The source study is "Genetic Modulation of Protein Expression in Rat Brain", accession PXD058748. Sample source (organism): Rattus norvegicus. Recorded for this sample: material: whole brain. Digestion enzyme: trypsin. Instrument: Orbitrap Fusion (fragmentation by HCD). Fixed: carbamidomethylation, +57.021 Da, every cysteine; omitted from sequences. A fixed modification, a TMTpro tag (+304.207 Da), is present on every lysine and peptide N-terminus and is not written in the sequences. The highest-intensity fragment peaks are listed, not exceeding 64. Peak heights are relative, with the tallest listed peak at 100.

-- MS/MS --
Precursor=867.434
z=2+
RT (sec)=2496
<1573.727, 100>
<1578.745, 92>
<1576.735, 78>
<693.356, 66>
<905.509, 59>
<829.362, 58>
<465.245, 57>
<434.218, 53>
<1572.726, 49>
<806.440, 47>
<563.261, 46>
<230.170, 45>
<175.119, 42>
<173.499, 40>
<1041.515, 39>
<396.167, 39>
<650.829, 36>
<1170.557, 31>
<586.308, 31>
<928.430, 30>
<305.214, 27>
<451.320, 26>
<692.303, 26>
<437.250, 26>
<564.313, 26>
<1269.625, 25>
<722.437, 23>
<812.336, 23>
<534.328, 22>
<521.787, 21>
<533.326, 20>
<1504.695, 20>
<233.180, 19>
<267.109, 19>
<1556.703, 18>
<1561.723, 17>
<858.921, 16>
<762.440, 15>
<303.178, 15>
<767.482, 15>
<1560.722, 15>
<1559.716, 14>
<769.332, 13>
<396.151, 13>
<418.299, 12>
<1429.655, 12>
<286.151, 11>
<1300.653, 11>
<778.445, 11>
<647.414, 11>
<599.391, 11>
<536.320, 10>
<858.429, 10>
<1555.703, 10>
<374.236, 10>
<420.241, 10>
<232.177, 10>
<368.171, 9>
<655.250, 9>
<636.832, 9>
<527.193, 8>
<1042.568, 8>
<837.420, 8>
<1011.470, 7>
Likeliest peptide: CVELVHEEMQR 99%
Calculated monoisotopic mass: 1732.8561 Da | Explained intensity: 53% | Protein match: Dynamin-1-like protein (Dnm1l, O35303) | Residues: 444-454 | Stretches of unproven order: none
Ions assigned: 693.36: b3 | 905.51: b5 | 829.36: y6 | 465.25: b1 | 434.22: y3 | 806.44: b4 | 563.26: y4 | 175.12: y1 | 1041.52: y8 | 650.83: b8^2 | 1170.56: y9 | 586.31: b7^2 | 928.43: y7 | 305.21: whole tag | 692.30: y5 | 437.25: a1 | 564.31: b2 | 1269.63: y10 | 812.34: y6-17 | 521.79: b6^2 | 267.11: int. HE | 858.92: precursor-17^2 | 303.18: y2 | 396.15: int. HEE | 286.15: y2-17 | 1300.65: b8 | 778.45: a4 | 536.32: a2 | 858.43: precursor-18^2 | 527.19: int. HEEM | 1042.57: b6